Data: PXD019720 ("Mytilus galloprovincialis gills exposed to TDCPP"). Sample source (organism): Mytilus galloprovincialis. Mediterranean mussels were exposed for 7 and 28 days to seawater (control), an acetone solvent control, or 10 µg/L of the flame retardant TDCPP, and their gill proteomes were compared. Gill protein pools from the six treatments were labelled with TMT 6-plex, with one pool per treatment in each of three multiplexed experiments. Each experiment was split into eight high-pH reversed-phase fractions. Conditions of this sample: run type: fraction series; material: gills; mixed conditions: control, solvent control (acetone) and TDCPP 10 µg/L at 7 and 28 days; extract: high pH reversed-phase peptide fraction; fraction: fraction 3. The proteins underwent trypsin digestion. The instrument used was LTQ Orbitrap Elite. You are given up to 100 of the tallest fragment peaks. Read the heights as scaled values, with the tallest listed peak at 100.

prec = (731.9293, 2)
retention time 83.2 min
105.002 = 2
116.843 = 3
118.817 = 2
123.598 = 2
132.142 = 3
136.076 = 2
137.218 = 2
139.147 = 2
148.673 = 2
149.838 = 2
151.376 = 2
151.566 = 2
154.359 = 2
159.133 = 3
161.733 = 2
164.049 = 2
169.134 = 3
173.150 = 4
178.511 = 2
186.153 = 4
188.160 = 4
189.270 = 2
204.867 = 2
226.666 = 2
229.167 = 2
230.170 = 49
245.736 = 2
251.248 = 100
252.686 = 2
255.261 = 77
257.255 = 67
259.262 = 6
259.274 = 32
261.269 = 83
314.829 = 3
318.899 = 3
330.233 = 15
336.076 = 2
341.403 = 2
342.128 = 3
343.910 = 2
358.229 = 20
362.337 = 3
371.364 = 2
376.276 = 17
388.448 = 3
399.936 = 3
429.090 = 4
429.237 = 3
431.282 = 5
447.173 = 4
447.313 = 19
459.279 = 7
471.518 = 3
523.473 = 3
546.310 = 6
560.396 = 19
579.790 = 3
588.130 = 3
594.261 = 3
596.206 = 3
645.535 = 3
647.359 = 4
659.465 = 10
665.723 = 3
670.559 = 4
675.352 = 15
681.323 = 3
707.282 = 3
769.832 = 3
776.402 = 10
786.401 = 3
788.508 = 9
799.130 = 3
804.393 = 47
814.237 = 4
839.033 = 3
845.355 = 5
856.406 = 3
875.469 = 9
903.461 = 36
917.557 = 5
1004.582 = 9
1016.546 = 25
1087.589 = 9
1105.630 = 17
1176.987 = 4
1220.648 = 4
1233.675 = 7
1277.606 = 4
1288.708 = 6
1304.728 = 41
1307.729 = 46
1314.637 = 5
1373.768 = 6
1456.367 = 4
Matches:
1) (tmt)-QTSEEVLAK(tmt) | high
Elemental formula: C58[13C]8H113N13[15N]2O21 | Calculated mass: 1461.8445 Da | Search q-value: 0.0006 | Taxon: Mytilus galloprovincialis
Annotation: whole tag = 230.170, y4(2+) = 330.233, b1 = 358.229, y1 = 376.276, a2 = 431.282, int(TSEE) = 447.173, y2 = 447.313, b2 = 459.279, b3 = 546.310, y3 = 560.396, a4 = 647.359, y4 = 659.465, b4 = 675.352, a5 = 776.402, y5 = 788.508, b5 = 804.393, a6 = 875.469, b6 = 903.461, y6 = 917.557, y7 = 1004.582, b7 = 1016.546, b8 = 1087.589, y8 = 1105.630